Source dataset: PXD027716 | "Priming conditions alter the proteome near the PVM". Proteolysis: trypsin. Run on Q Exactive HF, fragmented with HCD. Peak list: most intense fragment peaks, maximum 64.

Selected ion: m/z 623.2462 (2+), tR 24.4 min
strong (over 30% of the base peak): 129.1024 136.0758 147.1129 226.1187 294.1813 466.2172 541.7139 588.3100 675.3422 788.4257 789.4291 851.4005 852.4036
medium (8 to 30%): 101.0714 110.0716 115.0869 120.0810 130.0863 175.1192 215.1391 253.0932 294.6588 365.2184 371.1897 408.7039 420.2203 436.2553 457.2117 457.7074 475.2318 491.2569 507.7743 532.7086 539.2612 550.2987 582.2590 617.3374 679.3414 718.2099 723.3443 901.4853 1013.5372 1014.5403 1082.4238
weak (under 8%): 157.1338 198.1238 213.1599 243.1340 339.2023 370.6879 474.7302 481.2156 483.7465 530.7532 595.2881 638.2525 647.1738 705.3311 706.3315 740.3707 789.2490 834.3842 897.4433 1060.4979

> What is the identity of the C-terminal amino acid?
Lysine, K.

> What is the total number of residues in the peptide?
Its length is 10 residues.

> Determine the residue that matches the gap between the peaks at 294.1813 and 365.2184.
gap=71.0371; residue=alanine (A); residue mass=71.0371

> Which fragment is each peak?
466.2172 y8 2+, 136.0758 Y immonium, 147.1129 y1, 294.1813 y2, 129.1024 y1-H2O, 541.7139 y9 2+, 365.2184 y3, 130.0863 y1-NH3, 110.0716 H immonium, 408.7039 y7 2+, 120.0810 F immonium, 679.3414 y6, 457.2117 y8-H2O 2+, 436.2553 y4, 550.2987 y5, 532.7086 y9-H2O 2+, 1082.4238 y9, 457.7074 y8-NH3 2+

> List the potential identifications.
1. YC[+47.9847]DHENAAFK (high, 90%)

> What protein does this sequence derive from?
Torsin-1A-interacting protein 2 (Tor1aip2, Q8BYU6), residues 413 to 422; number of other genes with the same peptide: 1.

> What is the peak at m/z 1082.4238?
What appears at m/z 1082.4238 is y9, namely the last 9 residues (CDHENAAFK), charge 1+.

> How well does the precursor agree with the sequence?
The calculated m/z equals 623.2457; accordingly, the error equals +0.8 ppm.